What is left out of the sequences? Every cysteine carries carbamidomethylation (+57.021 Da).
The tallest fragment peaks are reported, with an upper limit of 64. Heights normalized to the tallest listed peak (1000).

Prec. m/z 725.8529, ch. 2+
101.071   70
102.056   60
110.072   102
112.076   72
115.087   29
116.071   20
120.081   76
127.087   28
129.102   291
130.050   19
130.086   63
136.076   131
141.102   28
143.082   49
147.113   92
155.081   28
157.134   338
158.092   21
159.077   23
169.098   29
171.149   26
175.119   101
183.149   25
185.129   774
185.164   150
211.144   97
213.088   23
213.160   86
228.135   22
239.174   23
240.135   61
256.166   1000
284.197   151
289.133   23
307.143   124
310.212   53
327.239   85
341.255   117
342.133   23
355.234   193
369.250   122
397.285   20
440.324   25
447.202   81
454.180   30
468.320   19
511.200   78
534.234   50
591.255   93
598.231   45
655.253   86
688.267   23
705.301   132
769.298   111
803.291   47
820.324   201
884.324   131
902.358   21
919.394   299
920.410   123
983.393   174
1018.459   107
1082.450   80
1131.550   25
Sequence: IAALVVDNGSGM(ox)CK - 0.99
Formula: C59H103N17O21S2
Bonds covered: 12 of 13
Organism: Homo sapiens
Measured neutral mass: 1449.691 Da
Ions assigned:
- 147.113: y1
- 307.143: y2
- 454.180: y3
- 511.200: y4
- 598.231: y5
- 655.253: y6
- 769.298: y7
- 884.324: y8
- 983.393: y9
- 185.129: b2
- 256.166: b3
- 369.250: b4
- 468.320: b5
- 129.102: y1-H2O
- 130.086: y1-NH3
- 289.133: y2-H2O
- 447.202: y4-CH4SO
- 534.234: y5-CH4SO
- 591.255: y6-CH4SO
- 705.301: y7-CH4SO
- 820.324: y8-CH4SO
- 919.394: y9-CH4SO
- 1018.459: y10-CH4SO
- 1131.550: y11-CH4SO
- 157.134: a2
- 341.255: a4
- 440.324: a5
- 115.087: internal AA-CO
- 143.082: internal AA
- 185.164: internal LV-CO
- 213.160: internal LV
- 284.197: internal ALV
- 355.234: internal AALV

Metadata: The sample derives from Homo sapiens. Sample details: material: peripheral blood mononuclear cells; treatment: inflammatory stimulation; extract: nuclear proteins; method: Q Exactive LC-MS/MS. Fragmentation | HCD.